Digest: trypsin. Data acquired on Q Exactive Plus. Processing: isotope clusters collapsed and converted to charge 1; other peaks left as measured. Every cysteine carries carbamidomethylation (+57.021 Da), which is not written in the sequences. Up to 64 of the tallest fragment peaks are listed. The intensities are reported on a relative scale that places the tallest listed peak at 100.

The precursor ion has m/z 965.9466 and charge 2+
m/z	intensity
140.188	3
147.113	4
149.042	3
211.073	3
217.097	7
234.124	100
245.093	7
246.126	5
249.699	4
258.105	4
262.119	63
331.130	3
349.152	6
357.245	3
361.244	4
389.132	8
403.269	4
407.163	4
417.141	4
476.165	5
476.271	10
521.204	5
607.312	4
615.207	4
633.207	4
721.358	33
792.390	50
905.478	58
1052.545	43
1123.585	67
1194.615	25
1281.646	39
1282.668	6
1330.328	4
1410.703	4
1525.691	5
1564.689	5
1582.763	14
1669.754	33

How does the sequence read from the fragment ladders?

Precursor record: m/z 965.9466 | charge 2+ | neutral mass 1929.879 Da.

y series, C-terminal end first, starting from the mass of water plus a proton (19.018):
y1 147.113: +128.095 = K
y3 361.244: +214.131 = a gap that fits L/I + T (order open)
y4 476.271: +115.027 = D
y5 607.312: +131.041 = M
y6 721.358: +114.046 = N
y7 792.390: +71.032 = A
y8 905.478: +113.088 = L/I
y9 1052.545: +147.067 = F
y10 1123.585: +71.040 = A
y11 1194.615: +71.030 = A
y12 1281.646: +87.031 = S
y13 1410.703: +129.057 = E
y15 1582.763: +172.060 = a gap that fits D + G (order open)
Delta (MH+ - last y): 348.12 = a gap, left open

b-ion series, N-terminus onward, starting at 1.007 (a proton):
b2 262.119: +261.112 = a gap that fits F + N (order open)
b3 349.152: +87.033 = S
b5 521.204: +172.052 = a gap that fits D + G (order open)

These singly charged ions give only part of the sequence: <261.112>S<172.052>ESAAFLANMD<214.131>K. L stands for leucine or isoleucine, which have the same mass.

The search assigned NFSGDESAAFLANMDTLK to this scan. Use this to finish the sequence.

NF accounts for the 261.112 gap (calc. 261.111).
GD accounts for the 172.052 gap (calc. 172.048).
TL accounts for the 214.131 gap (calc. 214.132).
Total: 1929.878 Da calculated, 1929.879 Da from the precursor.

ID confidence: 0.99
Fragment annotation: 147.113 [y1], 234.124 [a2], 245.093 [b2-NH3], 262.119 [b2], 349.152 [b3], 361.244 [y3], 389.132 [int(SGDE)], 476.271 [y4], 521.204 [b5], 607.312 [y5], 633.207 [b6-NH3], 721.358 [y6], 792.390 [y7], 905.478 [y8], 1052.545 [y9], 1123.585 [y10], 1194.615 [y11], 1281.646 [y12], 1410.703 [y13], 1582.763 [y15], 1669.754 [y16]